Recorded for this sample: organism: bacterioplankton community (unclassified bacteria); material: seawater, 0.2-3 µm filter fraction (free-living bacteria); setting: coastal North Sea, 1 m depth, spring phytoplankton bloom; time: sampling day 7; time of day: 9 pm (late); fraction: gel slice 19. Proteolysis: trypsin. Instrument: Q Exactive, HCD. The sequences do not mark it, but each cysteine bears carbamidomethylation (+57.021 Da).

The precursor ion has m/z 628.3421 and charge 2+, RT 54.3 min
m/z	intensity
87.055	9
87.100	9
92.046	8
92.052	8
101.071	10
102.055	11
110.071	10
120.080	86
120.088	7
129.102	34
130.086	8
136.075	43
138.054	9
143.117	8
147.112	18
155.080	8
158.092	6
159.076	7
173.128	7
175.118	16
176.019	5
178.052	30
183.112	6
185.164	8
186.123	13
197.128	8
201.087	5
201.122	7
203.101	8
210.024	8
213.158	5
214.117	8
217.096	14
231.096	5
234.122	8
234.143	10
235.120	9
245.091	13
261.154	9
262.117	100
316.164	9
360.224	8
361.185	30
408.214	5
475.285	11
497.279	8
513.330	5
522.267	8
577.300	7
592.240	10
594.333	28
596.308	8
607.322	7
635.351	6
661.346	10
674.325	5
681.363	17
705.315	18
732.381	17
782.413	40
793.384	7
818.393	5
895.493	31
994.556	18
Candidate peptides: {"FNVLTSPHVNK": "almost certain, 99%"}
PTMs: none
Theoretical neutral mass: 1254.6721 Da
Error: -1.9 ppm
Intensity explained: 56%
Cleavages seen: 9 of 10
Neutral mass: 1254.670 Da
Residues whose order the peaks leave open: F1-N2
Identified fragments:
147.112 → y1
261.154 → y2
360.224 → y3
497.279 → y4
594.333 → y5
681.363 → y6
782.413 → y7
895.493 → y8
994.556 → y9
262.117 → b2
361.185 → b3
129.102 → y1-H2O
130.086 → y1-NH3
577.300 → y5-NH3
245.091 → b2-NH3
234.122 → a2
185.164 → internal VL-CO
186.123 → internal NV-CO
213.158 → internal VL
214.117 → internal NV
87.055 → imm. N
110.071 → imm. H
120.080 → imm. F